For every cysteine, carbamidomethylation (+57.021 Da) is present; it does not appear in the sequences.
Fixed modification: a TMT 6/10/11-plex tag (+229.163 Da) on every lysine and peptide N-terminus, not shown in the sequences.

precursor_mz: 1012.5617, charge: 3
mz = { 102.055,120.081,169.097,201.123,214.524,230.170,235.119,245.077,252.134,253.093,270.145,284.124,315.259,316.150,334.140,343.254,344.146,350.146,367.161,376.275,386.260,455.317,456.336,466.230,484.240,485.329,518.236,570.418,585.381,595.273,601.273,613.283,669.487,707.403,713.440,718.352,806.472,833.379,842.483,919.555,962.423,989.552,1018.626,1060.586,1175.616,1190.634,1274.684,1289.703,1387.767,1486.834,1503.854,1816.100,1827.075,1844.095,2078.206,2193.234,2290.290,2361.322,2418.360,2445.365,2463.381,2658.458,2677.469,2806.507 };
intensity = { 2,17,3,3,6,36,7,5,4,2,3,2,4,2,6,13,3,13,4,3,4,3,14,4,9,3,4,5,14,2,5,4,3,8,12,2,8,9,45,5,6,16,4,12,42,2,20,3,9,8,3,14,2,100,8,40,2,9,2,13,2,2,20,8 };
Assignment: LLEQEFADVIVKPHDPATVDEVL
Match probability: 99%
Formula: C133[13C]8H225N29[15N]2O42
Monoisotopic mass: 3034.6632 Da
Precursor mass error: +0.0 ppm
Backbone bonds with an ion: 16 of 22
Source protein: Cornulin (CRNN, Q9UBG3)
Location: 36-58
Precursor neutral mass: 3034.663 Da
Cleavage: one end was not made by the enzyme
Order not shown by the fragments: P13-H14, T18-L23
Fragment ions:
  102.055 immonium E
  120.081 immonium F
  169.097 int PA
  201.123 int TV
  230.170 cleaved tag
  235.119 int PH
  245.077 int DE
  252.134 int PAT-H2O
  253.093 int HD
  270.145 int PAT
  284.124 int DPA
  315.259 a(1)
  316.150 int TVD
  334.140 int FAD
  343.254 b(1)
  344.146 int VDE
  350.146 int PHD
  455.317 int KP
  456.336 b(2)
  484.240 int PATVD
  518.236 int PHDPA
  570.418 int IVK
  585.381 b(3)
  613.283 int PATVDE
  669.487 int VIVK
  707.403 int KPHD
  713.440 b(4)
  842.483 b(5)
  989.552 b(6)
  1060.586 b(7)
  1175.616 b(8)
  1274.684 b(9)
  1387.767 b(10)
  1486.834 b(11)
  1816.100 a(12)
  1827.075 b(12)-NH3
  1844.095 b(12)
  2078.206 b(14)
  2193.234 b(15)
  2290.290 b(16)
  2361.322 b(17)
  2445.365 b(18)-NH3
  2658.458 b(20)-H2O

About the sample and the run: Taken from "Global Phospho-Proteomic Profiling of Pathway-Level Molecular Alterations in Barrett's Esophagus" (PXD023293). In terms of species, the sample is from Homo sapiens. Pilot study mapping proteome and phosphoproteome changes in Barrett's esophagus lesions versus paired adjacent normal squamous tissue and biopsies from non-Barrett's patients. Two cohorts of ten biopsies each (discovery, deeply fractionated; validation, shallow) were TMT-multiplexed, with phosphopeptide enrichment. Sample details: material: esophageal biopsy; multiplexed: Barrett's esophagus, paired adjacent normal and non-Barrett's control biopsies. Peptides were generated by digestion with trypsin. Mass spectrometer used: Q Exactive HF-X. Note that fragments of known charge are reported as if singly charged.